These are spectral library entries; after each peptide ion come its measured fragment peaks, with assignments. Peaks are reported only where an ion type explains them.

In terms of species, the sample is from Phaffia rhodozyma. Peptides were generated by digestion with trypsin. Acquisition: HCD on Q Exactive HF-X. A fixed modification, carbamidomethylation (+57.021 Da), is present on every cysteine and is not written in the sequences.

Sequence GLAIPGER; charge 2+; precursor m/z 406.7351
	143.118;339 = a2
	171.113;334 = b2
	175.119;241 = y1
	229.621;122 = y4²⁺
	242.150;479 = b3
	441.209;122 = y4-NH3
	458.236;999 = y4
	571.320;91 = y5
	642.356;320 = y6
Match confidence: probable, 90%

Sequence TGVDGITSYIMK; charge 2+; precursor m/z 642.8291
	129.102;555 = y1-H2O
	130.086;145 = y1-NH3
	131.081;187 = a2
	136.076;372 = Imm-Y
	147.113;334 = y1
	159.076;832 = b2
	240.134;121 = b3-H2O
	258.144;336 = b3
	272.124;217 = int. GVD
	278.154;284 = y2
	373.171;317 = b4
	391.237;195 = y3
	465.235;158 = int. ITSY
	742.380;832 = y6
	855.465;192 = y7
	912.486;595 = y8
	1027.513;999 = y9
	1183.604;118 = y11
Match confidence: confident, 99%

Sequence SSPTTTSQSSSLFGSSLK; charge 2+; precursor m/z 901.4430
	147.113;250 = y1
	171.113;437 = int. PT-CO
	181.097;353 = int. PT-H2O
	185.092;229 = int. SP
	199.108;584 = int. PT
	254.114;197 = b3-H2O
	282.144;673 = int. PTT-H2O
	300.155;163 = int. PTT
	347.229;146 = y3
	355.160;200 = b4-H2O
	401.205;178 = int. PTTT
	434.261;147 = y4
	456.208;361 = b5-H2O
	491.282;691 = y5
	557.254;241 = b6-H2O
	616.295;147 = int. PTTTSQ
	638.349;374 = y6
	805.905;271 = y16-NH3²⁺
	814.411;751 = y16²⁺
	814.912;999 = y16²⁺+i
	838.463;242 = y8
	925.495;402 = y9
	1012.529;932 = y10
	1123.559;226 = y11-NH3
	1140.586;384 = y11
	1227.620;917 = y12
	1328.668;730 = y13
	1429.711;544 = y14
	1530.757;193 = y15
Match confidence: confident, 99%